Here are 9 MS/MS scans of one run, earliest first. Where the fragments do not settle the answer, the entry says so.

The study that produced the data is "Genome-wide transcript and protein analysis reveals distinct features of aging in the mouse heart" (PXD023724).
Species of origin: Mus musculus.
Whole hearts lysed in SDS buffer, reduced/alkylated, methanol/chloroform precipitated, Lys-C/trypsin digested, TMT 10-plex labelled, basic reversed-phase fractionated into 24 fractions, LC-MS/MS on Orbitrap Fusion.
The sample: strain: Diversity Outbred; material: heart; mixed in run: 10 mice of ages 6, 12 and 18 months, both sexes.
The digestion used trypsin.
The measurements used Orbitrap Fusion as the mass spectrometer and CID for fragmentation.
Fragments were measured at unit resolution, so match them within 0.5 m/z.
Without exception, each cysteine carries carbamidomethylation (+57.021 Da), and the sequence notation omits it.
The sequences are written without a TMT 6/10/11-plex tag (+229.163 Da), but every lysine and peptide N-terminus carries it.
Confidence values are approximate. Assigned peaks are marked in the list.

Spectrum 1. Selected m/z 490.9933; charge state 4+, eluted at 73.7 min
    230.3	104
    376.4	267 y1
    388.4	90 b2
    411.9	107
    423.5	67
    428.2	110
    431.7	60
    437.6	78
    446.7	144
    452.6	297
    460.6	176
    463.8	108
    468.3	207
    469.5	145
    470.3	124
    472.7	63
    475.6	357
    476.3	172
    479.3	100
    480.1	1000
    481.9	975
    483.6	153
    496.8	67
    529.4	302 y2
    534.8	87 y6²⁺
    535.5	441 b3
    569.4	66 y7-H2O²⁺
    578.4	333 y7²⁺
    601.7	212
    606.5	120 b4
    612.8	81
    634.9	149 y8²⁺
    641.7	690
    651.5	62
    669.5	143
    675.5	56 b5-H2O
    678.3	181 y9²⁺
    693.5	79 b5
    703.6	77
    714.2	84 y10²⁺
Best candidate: GTFASLSELHCDK and a calcium ion in place of two protons (+37.947 Da), position not fixed by the fragments
Reliability: strong

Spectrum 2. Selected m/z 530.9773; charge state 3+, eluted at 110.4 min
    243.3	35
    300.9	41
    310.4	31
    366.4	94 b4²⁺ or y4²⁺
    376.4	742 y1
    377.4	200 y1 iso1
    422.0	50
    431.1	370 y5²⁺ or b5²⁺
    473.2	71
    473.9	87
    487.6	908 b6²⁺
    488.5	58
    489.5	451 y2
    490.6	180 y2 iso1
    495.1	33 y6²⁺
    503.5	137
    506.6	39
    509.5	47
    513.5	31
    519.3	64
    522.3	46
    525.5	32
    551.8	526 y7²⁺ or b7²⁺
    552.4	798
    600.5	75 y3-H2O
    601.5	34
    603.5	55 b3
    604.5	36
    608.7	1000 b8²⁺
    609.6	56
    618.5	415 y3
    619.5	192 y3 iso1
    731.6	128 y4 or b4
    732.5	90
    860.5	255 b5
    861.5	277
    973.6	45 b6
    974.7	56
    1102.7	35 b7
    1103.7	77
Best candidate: MEIQEIQ(+0.98)LK
Reliability: moderate
Runners-up: MELQEIQ(+0.98)LK [very weak]
The I/L forms fit the peaks equally well.

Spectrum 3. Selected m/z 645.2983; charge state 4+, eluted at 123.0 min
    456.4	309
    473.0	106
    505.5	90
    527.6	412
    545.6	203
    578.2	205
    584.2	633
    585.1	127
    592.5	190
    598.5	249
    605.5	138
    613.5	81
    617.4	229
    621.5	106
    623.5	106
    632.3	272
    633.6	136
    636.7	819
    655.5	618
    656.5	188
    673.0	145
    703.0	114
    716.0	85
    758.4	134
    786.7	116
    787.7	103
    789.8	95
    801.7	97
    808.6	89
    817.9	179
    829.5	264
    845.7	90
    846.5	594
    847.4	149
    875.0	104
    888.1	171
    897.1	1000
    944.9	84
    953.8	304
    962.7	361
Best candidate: no confident match

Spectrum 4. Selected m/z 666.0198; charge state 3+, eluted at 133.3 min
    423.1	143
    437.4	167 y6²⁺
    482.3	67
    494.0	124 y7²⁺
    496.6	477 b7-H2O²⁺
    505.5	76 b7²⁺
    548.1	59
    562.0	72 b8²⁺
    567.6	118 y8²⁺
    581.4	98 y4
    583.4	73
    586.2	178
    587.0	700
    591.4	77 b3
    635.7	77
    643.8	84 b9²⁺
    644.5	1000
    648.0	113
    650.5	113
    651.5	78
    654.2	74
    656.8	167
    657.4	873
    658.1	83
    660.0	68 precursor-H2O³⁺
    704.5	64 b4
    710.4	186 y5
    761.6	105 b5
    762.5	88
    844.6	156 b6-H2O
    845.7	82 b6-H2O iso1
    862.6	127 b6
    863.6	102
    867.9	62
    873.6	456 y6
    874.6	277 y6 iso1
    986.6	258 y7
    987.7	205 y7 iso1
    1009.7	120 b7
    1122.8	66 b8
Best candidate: DVFLGTFLYEYSRR isolated at M+1
Reliability: strong
Formula: C91[13C]4H140N21[15N]O25
Protein match: Albumin (Alb, P07724)

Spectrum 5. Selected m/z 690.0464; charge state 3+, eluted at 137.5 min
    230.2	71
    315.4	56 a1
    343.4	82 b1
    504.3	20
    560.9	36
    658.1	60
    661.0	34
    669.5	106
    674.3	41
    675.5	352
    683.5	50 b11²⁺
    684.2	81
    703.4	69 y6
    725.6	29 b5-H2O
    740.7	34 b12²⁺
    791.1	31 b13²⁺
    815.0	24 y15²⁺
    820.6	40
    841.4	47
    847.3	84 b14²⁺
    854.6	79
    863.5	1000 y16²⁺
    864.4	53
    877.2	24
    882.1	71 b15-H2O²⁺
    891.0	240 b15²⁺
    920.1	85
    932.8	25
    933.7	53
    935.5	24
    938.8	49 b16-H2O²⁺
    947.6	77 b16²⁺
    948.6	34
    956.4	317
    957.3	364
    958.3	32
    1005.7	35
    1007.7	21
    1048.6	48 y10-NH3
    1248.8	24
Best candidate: LPTTTFIGGPENTLSLR plus a sodium ion in place of a proton (+21.982 Da), site not determined
Reliability: weak

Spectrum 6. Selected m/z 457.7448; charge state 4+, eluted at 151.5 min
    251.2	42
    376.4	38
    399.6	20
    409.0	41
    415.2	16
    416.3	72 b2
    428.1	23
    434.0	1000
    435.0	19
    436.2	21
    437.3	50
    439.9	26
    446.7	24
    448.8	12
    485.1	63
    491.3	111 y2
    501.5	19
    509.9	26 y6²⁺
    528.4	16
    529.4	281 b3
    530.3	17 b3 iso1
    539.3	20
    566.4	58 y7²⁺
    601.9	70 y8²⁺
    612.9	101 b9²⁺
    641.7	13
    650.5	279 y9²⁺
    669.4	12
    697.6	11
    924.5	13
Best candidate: EGIPALDNFLDK with a calcium ion in place of two protons (+37.947 Da) (unlocalised)
Reliability: strong
Protein match: Elongation factor 2 (Eef2, P58252)

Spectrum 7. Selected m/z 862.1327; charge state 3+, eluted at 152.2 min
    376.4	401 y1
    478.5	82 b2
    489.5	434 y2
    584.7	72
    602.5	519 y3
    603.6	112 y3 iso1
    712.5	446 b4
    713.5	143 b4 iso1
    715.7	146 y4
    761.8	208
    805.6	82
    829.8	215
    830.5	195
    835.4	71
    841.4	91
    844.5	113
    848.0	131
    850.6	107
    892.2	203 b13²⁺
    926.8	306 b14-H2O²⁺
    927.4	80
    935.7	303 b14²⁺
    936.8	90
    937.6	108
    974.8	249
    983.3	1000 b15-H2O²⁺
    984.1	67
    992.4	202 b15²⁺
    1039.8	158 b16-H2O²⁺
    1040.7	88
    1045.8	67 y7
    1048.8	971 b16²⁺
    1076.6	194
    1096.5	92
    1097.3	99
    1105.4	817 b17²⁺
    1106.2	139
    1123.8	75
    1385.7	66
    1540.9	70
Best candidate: TFSFPCQQNSLDQSILLK
Reliability: strong
Formula: C110[13C]8H188N26[15N]2O34S
Protein match: Hexokinase-2 (Hk2, O08528)

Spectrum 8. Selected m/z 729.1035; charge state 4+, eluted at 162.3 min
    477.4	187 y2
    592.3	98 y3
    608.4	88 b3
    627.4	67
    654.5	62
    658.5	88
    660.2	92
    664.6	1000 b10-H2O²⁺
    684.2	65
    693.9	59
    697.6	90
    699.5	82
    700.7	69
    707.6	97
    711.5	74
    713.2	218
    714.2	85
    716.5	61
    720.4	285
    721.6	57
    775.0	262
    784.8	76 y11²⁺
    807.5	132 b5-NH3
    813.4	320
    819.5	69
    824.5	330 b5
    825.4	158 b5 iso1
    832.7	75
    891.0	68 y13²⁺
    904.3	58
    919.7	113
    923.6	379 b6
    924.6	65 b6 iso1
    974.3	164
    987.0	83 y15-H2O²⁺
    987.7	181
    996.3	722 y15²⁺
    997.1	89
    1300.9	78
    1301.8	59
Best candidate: TYNTDVPLVLMNSFNTDEDTK and a calcium ion in place of two protons (+37.947 Da), position not fixed by the fragments
Reliability: weak

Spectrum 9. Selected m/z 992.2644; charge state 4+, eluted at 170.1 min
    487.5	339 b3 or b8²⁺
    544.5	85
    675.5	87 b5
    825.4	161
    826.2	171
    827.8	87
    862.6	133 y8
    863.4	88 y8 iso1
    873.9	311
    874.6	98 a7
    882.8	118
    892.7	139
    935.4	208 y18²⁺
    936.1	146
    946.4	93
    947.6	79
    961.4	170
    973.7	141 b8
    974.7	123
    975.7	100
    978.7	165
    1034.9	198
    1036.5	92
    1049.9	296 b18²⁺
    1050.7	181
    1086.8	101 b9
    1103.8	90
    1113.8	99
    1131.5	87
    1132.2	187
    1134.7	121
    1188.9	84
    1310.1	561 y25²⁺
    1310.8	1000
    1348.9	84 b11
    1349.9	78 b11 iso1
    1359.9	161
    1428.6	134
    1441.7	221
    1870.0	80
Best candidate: GSITSVQAIYVPADDLTDPAPATTFAHLDATTVLSR + a sodium ion in place of a proton (+21.982 Da) (site open)
Reliability: weak